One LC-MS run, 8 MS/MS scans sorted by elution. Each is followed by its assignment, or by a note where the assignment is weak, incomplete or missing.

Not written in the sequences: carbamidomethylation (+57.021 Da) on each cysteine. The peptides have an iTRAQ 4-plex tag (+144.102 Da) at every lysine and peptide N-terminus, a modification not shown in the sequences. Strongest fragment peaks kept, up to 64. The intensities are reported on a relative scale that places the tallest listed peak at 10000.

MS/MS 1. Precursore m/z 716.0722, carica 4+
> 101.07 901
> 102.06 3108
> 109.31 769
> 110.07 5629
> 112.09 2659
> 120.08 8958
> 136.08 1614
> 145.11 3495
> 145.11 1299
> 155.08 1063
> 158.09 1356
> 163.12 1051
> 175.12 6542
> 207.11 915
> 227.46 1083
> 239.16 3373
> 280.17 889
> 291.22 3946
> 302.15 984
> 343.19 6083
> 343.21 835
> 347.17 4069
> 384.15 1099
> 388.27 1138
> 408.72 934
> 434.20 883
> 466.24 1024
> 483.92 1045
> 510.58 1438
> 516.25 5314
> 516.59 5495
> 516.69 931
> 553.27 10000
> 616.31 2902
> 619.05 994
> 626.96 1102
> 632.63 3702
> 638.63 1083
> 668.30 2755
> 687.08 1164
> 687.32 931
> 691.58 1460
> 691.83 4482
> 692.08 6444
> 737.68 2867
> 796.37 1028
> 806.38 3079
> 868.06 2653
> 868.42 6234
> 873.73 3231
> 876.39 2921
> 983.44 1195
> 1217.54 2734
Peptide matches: {"SDSLS[Phospho]PPRHGRDDSFDSLDSFGSR": "90%"}
Mods: phosphorylation on S5
Protein's organism: Mus musculus
Measured neutral mass: 2860.260 Da
Fragment ions:
  175.12 y1+
  466.24 y4+
  553.27 y5+
  668.30 y6+
  868.42 y8+
  983.44 y9+
  1217.54 y11+
  347.17 b2+
  434.20 b3+
  510.58 b12+++
  626.96 b15+++
  158.09 y1-NH3+
  302.15 y3-NH3+
  616.31 b5-H3PO4+
  691.58 prec-H3PO4++++
  110.07 H immonium
  112.09 R-NH3 immonium
  120.08 F immonium
  145.11 tag ion
  691.83 prec-H3PO4++++ isotope
  692.08 prec-H3PO4++++ 2nd isotope

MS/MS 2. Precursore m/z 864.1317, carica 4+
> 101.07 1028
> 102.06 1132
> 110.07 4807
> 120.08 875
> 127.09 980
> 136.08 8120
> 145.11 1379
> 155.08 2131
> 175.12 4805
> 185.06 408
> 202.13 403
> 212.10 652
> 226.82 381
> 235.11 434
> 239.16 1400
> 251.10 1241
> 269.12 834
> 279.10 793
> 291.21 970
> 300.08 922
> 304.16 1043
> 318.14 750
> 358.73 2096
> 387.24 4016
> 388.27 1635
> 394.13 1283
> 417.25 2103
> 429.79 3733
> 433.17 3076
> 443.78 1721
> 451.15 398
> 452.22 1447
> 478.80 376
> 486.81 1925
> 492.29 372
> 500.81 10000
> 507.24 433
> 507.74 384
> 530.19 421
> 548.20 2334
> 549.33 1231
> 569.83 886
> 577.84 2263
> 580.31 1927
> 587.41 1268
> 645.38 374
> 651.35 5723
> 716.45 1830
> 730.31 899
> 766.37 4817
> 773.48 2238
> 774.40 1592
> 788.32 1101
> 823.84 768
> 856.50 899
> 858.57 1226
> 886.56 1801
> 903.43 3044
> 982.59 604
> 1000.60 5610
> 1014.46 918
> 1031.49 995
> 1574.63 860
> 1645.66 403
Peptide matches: {"GLKEGINPGYDDYADS[Phospho]DEDQHDAYLER": "98%"}
Mods: phosphorylation on S16
Protein's organism: Mus musculus
Measured neutral mass: 3452.498 Da
Fragment ions:
  175.12 y1+
  304.16 y2+
  417.25 y3+
  580.31 y4+
  651.35 y5+
  766.37 y6+
  903.43 y7+
  452.22 y7++
  1031.49 y8+
  202.13 b1+
  587.41 b3+
  716.45 b4+
  358.73 b4++
  773.48 b5+
  387.24 b5++
  886.56 b6+
  443.78 b6++
  1000.60 b7+
  500.81 b7++
  549.33 b8++
  577.84 b9++
  774.40 b12++
  1014.46 y8-NH3+
  507.24 y8-H2O++
  507.74 y8-NH3++
  730.31 y12-H3PO4++
  1574.63 y13-H3PO4+
  1645.66 y14-H3PO4+
  982.59 b7-H2O+
  492.29 b7-NH3++
  858.57 a6+
  127.09 int(PG-CO)
  155.08 int(PG)
  212.10 int(NP)
  235.11 int(YA)
  251.10 int(YD-CO)
  269.12 int(NPG)
  279.10 int(YD)
  318.14 int(PGY)
  394.13 int(YDD)
  433.17 int(PGYD)
  451.15 int(GYDD)
  548.20 int(PGYDD)
  101.07 Q immonium
  102.06 E immonium
  110.07 H immonium
  136.08 Y immonium
  145.11 tag ion

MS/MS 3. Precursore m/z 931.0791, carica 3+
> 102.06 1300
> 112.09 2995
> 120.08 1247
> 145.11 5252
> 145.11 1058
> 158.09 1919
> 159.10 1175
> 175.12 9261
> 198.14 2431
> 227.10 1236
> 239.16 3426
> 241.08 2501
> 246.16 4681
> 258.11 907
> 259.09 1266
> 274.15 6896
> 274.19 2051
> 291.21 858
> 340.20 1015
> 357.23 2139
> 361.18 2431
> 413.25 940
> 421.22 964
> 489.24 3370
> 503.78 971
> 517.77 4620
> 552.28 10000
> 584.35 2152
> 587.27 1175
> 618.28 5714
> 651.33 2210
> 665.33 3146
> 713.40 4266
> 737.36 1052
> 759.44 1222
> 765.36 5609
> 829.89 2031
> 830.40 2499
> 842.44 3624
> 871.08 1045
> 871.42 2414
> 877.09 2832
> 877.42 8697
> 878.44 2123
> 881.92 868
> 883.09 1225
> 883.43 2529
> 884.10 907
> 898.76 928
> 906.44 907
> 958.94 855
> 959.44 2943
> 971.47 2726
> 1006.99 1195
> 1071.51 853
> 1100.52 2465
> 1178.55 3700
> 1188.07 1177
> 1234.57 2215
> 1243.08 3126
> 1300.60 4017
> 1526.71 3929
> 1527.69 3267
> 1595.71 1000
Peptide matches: {"ESQEFLRS[Phospho]PEAEEEEEQVM[Oxidation]VR": "99%"}
Mods: phosphorylation on S8 and oxidation on M19
Protein's organism: Mus musculus
Measured neutral mass: 2790.215 Da
Fragment ions:
  175.12 y1+
  274.19 y2+
  421.22 y3+
  906.44 y7+
  274.15 b1+
  361.18 b2+
  489.24 b3+
  618.28 b4+
  765.36 b5+
  878.44 b6+
  517.77 b7++
  158.09 y1-NH3+
  357.23 y3-CH4SO+
  584.35 y5-CH4SO+
  713.40 y6-CH4SO+
  842.44 y7-CH4SO+
  971.47 y8-CH4SO+
  1100.52 y9-CH4SO+
  1300.60 y11-CH4SO+
  552.28 b8-H3PO4++
  665.33 b10-H3PO4++
  829.89 b13-H3PO4++
  958.94 b15-H3PO4++
  246.16 a1+
  737.36 a5+
  227.10 int(PE)
  241.08 int(EE-H2O)
  258.11 int(QE)
  259.09 int(EE)
  102.06 E immonium
  112.09 R-NH3 immonium
  120.08 F immonium
  145.11 tag ion
  830.40 b13-H3PO4++ isotope

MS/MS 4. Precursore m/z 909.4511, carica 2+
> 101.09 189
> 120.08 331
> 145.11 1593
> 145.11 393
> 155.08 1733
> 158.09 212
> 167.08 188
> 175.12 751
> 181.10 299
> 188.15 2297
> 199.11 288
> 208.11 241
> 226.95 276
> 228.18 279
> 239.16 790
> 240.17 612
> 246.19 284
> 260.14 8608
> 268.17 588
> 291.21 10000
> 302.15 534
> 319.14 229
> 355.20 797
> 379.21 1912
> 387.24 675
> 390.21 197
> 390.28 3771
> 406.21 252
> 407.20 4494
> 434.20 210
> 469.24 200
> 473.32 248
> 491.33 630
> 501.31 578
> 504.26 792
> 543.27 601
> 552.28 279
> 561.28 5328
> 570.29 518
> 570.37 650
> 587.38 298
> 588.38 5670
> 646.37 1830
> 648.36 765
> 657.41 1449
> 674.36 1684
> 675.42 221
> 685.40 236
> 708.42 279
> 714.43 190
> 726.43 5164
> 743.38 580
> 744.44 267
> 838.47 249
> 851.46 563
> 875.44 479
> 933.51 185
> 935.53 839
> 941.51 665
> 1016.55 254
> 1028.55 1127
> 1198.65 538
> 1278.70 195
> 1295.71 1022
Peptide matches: {"DFPGISNTS[Phospho]SPTVK": "45%", "DFPGISNTSS[Phospho]PTVK": "40%", "DFPGISNT[Phospho]SSPTVK": "10%"}
Measured neutral mass: 1816.888 Da
Fragment ions for the leading candidate:
  291.21 y1+
  390.28 y2+
  491.33 y3+
  588.38 y4+
  675.42 y5+
  260.14 b1+
  407.20 b2+
  504.26 b3+
  561.28 b4+
  674.36 b5+
  875.44 b7+
  473.32 y3-H2O+
  570.37 y4-H2O+
  657.41 y5-H2O+
  744.44 y6-H3PO4+
  543.27 b4-H2O+
  743.38 b6-H2O+
  379.21 a2+
  646.37 a5+
  155.08 int(PG)
  181.10 int(PT-H2O)
  199.11 int(PT)
  268.17 int(PGI)
  302.15 int(FPG)
  355.20 int(PGIS)
  469.24 int(PGISN)
  570.29 int(PGISNT)
  120.08 F immonium
  145.11 tag ion

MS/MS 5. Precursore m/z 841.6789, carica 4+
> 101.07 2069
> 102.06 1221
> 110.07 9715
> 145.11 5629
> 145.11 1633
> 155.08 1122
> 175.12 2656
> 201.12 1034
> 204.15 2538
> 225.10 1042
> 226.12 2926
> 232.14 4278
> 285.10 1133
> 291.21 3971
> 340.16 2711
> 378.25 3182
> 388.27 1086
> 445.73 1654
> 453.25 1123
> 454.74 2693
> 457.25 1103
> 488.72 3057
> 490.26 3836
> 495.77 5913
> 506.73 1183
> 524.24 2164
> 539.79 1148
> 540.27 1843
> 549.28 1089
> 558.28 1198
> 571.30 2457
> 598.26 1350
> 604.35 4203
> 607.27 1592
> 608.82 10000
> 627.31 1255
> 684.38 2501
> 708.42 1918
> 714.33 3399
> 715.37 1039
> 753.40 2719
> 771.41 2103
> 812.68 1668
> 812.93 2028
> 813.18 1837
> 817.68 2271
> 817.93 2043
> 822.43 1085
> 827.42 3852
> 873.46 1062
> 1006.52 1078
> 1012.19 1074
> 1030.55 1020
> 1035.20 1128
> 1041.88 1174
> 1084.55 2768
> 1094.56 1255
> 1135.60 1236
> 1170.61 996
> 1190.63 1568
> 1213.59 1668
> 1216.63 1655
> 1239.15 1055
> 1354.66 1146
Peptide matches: {"SPQNLSHAVEEALKTSS[Phospho]PETREPESK": "85%", "SPQNLSHAVEEALKTS[Phospho]SPETREPESK": "5%"}
Mods: phosphorylation on S17
Protein's organism: Mus musculus
Measured neutral mass: 3362.686 Da
Fragment ions for the leading candidate:
  291.21 y1+
  378.25 y2+
  604.35 y4+
  495.77 y7++
  1216.63 y9+
  608.82 y9++
  232.14 b1+
  457.25 b3+
  571.30 b4+
  684.38 b5+
  771.41 b6+
  454.74 b7++
  490.26 b8++
  539.79 b9++
  715.37 y5-H2O+
  873.46 y13-H3PO4++
  1094.56 y17-H3PO4++
  753.40 b6-H2O+
  445.73 b7-H2O++
  204.15 a1+
  201.12 int(LS)
  225.10 int(SH)
  226.12 int(PQ)
  340.16 int(PQN)
  453.25 int(PQNL)
  101.07 Q immonium
  102.06 E immonium
  110.07 H immonium
  145.11 tag ion

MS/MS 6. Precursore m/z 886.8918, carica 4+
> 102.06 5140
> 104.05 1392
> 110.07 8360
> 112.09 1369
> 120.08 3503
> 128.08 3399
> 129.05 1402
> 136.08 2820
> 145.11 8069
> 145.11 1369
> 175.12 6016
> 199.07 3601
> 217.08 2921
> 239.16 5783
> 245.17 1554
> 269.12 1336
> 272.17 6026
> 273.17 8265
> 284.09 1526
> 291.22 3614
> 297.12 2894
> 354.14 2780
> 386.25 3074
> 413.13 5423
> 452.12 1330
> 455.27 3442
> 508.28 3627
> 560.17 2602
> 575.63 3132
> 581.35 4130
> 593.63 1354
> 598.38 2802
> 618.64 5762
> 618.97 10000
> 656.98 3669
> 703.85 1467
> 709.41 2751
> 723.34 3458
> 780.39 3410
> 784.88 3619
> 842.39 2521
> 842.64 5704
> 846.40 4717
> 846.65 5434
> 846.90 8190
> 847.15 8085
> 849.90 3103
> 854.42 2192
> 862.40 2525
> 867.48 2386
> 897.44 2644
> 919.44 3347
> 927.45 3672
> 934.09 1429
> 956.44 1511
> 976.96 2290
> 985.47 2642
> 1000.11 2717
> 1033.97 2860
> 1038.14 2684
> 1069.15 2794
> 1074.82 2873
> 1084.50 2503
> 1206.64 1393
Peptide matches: {"QLS[Phospho]ESESSLEM[Oxidation]DDERYFNEMSAQGLRPR": "80%", "QLSES[Phospho]ESSLEM[Oxidation]DDERYFNEMSAQGLRPR": "10%"}
Protein's organism: Mus musculus
Measured neutral mass: 3543.538 Da
Fragment ions for the leading candidate:
  175.12 y1+
  272.17 y2+
  598.38 y5+
  508.28 y9++
  784.88 y13++
  575.63 y14+++
  927.45 y15++
  618.64 y15+++
  656.98 y16+++
  273.17 b1+
  386.25 b2+
  581.35 y5-NH3+
  709.41 y6-NH3+
  867.48 y8-NH3+
  854.42 y14-NH3++
  1033.97 y17-NH3++
  455.27 b3-H3PO4+
  245.17 a1+
  862.40 prec-H3PO4++++
  102.06 E immonium
  104.05 M immonium
  112.09 R-NH3 immonium
  120.08 F immonium
  136.08 Y immonium
  145.11 tag ion
  618.97 y15+++ isotope

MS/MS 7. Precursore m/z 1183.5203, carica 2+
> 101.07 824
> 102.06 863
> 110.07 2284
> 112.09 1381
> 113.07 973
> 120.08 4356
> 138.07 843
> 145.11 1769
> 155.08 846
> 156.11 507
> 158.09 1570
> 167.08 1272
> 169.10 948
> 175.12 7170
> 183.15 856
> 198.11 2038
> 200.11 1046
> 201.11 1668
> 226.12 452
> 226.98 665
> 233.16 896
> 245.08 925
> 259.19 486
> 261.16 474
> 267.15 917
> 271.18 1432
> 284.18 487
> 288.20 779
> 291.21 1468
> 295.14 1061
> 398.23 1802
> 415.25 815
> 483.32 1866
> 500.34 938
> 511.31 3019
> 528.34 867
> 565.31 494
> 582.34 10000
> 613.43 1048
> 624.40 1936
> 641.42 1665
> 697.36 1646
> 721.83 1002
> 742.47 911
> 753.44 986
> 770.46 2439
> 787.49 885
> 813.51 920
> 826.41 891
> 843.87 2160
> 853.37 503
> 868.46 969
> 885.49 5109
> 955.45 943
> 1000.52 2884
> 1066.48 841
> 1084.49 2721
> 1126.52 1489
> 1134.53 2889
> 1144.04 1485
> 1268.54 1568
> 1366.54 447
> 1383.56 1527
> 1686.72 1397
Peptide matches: {"RNLLEDDS[Phospho]DEEEDFFLR": "99%"}
Mods: phosphorylation on S8
Protein's organism: Mus musculus
Measured neutral mass: 2365.026 Da
Fragment ions:
  175.12 y1+
  288.20 y2+
  582.34 y4+
  697.36 y5+
  826.41 y6+
  955.45 y7+
  1084.49 y8+
  415.25 b2+
  528.34 b3+
  641.42 b4+
  770.46 b5+
  885.49 b6+
  1000.52 b7+
  158.09 y1-NH3+
  271.18 y2-NH3+
  565.31 y4-NH3+
  1066.48 y8-H2O+
  1268.54 y10-H3PO4+
  1383.56 y11-H3PO4+
  398.23 b2-NH3+
  511.31 b3-NH3+
  624.40 b4-NH3+
  753.44 b5-NH3+
  868.46 b6-NH3+
  721.83 b11-H3PO4++
  1686.72 b13-H3PO4+
  843.87 b13-H3PO4++
  500.34 a3+
  613.43 a4+
  742.47 a5+
  1134.53 prec-H3PO4++
  233.16 int(FL-CO)
  245.08 int(ED)
  261.16 int(FL)
  267.15 int(FF-CO)
  295.14 int(FF)
  102.06 E immonium
  112.09 R-NH3 immonium
  120.08 F immonium
  145.11 tag ion

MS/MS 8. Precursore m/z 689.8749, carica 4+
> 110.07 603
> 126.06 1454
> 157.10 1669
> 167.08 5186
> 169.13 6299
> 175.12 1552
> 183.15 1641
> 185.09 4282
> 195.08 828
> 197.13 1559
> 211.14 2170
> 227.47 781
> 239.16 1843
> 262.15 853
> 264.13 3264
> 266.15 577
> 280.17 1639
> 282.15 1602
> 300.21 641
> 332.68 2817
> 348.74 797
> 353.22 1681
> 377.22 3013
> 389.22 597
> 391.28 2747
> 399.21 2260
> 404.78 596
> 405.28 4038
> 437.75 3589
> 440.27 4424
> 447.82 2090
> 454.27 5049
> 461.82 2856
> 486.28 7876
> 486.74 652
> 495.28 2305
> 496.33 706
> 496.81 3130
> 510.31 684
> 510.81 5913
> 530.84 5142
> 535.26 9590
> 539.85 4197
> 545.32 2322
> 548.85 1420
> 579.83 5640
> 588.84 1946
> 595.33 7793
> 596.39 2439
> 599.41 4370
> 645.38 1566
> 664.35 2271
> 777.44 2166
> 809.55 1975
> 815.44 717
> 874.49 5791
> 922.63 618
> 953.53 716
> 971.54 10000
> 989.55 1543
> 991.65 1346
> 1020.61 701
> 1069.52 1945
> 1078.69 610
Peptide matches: {"KLS[Phospho]PLISSLPSPVPPLS[Phospho]PVHSR": "99%"}
Mods: phosphorylation on S3 and phosphorylation on S17
Protein's organism: Mus musculus
Measured neutral mass: 2755.470 Da
Fragment ions:
  175.12 y1+
  262.15 y2+
  399.21 y3+
  595.33 y5+
  486.74 y8++
  1069.52 y9+
  535.26 y9++
  454.27 b5++
  1020.61 b6+
  510.81 b6++
  664.35 y6-H3PO4+
  332.68 y6-H3PO4++
  777.44 y7-H3PO4+
  389.22 y7-H3PO4++
  874.49 y8-H3PO4+
  437.75 y8-H3PO4++
  971.54 y9-H3PO4+
  486.28 y9-H3PO4++
  599.41 b3-H3PO4+
  300.21 b3-H3PO4++
  348.74 b4-H3PO4++
  809.55 b5-H3PO4+
  405.28 b5-H3PO4++
  922.63 b6-H3PO4+
  461.82 b6-H3PO4++
  545.32 b7-H2O++
  548.85 b8-H3PO4++
  588.84 b8-H2O++
  645.38 b9-H2O++
  157.10 int(PS-CO)
  167.08 int(PS-H2O)
  169.13 int(PV-CO)
  183.15 int(PL-CO)
  185.09 int(PS)
  197.13 int(PV)
  211.14 int(PL)
  264.13 int(PSP-H2O)
  282.15 int(PSP)
  110.07 H immonium

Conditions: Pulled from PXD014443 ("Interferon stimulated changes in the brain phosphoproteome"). The sample material stems from Mus musculus. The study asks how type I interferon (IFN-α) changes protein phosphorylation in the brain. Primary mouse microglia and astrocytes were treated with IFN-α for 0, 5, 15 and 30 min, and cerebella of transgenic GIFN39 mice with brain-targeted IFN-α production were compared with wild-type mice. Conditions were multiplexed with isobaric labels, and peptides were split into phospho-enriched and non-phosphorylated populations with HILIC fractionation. Sample details: material: primary astrocytes; extract: singly phosphorylated peptides; fraction: 2. Cleaved with trypsin. Acquisition instrument: Q Exactive.